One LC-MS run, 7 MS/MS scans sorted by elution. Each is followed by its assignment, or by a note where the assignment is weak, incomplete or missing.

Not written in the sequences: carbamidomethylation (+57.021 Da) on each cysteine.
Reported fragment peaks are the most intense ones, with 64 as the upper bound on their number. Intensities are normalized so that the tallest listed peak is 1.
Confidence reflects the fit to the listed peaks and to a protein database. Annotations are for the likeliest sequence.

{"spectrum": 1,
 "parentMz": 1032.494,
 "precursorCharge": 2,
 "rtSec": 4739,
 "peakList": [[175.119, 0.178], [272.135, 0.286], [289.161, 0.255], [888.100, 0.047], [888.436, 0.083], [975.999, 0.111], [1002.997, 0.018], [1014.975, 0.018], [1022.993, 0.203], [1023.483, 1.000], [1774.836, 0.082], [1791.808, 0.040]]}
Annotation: no assignments
Best match: no confident match

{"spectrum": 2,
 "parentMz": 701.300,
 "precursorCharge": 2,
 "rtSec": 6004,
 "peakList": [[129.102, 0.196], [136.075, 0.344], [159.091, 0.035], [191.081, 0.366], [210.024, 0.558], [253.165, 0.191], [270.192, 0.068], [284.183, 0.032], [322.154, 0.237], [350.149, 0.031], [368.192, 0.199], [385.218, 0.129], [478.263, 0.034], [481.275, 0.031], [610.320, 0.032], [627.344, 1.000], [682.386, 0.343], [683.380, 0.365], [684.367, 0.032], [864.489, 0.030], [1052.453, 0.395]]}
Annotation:
y4	478.263
y9	1052.453
b2 +YW	350.149
y1-H2O	129.102
a2	322.154
immonium Y	136.075
immonium W	159.091
Best match: YWDETDNPAYK
How sure: possible
Competing matches: none close

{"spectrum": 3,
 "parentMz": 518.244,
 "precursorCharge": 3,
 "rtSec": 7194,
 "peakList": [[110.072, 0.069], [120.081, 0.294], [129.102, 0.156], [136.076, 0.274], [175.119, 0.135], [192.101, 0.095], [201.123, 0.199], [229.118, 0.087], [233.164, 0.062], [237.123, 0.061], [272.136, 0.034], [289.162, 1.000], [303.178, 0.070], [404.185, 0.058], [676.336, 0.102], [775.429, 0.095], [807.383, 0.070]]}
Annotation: no assignments
Best match: no confident match

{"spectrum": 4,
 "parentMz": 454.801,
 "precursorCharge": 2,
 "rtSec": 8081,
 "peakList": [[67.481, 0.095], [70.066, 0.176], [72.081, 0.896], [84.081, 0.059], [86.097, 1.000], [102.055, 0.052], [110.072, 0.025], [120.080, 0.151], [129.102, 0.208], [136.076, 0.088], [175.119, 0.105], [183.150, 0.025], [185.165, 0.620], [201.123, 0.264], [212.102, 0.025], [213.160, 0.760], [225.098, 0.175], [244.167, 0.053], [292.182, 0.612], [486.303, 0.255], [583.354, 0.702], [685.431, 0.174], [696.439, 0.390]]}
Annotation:
y1 +R	175.119
y4 +PLT	486.303
y5 +P	583.354
y5^2	292.182
y6 +L	696.439
b2 +IV	213.160
a2	185.165
immonium P	70.066
immonium V	72.081
immonium L/I	86.097
Best match: IVLPPLTR
How sure: likely
Competing matches: none close

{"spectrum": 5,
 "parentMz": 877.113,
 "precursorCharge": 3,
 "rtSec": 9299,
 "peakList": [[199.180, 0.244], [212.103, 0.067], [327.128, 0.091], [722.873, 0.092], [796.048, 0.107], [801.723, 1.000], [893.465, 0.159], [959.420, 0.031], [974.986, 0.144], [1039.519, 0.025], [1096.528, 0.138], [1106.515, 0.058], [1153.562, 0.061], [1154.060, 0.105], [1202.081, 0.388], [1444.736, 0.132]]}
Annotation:
y10	1106.515
y13 +PIK	1444.736
y13^2	722.873
y17^2	893.465
y18^2 +Y	974.986
y20^2 +DQ	1096.528
y21^2 +N	1153.562
y22^2 +P	1202.081
y22^3	801.723
b10-H2O	1039.519
a2	199.180
internal PN	212.103
internal PND	327.128
y21^2 M+1	1154.060
Best match: LLPNDQYAAAQPIKNAEAWEATSK
How sure: probable
Competing matches: none close
Elemental formula: C117H181N31O38

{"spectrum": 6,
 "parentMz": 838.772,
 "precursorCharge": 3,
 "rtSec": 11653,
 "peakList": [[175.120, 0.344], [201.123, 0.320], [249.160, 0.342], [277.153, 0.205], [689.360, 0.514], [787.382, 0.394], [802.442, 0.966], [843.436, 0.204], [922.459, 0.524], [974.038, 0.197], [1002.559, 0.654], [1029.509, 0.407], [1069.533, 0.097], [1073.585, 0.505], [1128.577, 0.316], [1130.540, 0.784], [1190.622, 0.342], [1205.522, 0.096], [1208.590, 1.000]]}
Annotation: no assignments
Best match: none found

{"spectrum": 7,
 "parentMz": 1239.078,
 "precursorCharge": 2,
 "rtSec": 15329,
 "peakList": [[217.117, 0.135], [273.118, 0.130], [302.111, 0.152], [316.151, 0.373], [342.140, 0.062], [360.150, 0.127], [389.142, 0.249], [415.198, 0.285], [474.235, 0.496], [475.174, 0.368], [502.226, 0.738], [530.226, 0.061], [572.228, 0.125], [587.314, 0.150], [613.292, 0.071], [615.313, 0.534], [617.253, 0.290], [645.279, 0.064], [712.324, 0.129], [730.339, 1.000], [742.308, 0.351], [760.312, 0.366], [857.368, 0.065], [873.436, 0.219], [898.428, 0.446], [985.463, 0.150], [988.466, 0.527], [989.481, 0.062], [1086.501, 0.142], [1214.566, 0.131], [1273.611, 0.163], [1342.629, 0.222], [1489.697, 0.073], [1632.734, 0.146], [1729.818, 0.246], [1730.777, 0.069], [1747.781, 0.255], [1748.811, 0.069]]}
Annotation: no assignments
Best match: unidentified

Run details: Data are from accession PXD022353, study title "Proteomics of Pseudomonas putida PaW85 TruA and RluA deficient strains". Species: Pseudomonas putida KT2440. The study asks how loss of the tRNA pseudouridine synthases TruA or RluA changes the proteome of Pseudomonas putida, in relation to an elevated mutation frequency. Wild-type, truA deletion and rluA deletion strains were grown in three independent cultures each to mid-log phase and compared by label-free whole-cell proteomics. Experimental condition: strain: PaW85 (KT2440 isogenic); material: whole cells; genotype: truA deletion; medium: M9 glucose + casamino acids; time: mid-log phase. The sample was digested using trypsin. Analysis was carried out on LTQ Orbitrap XL.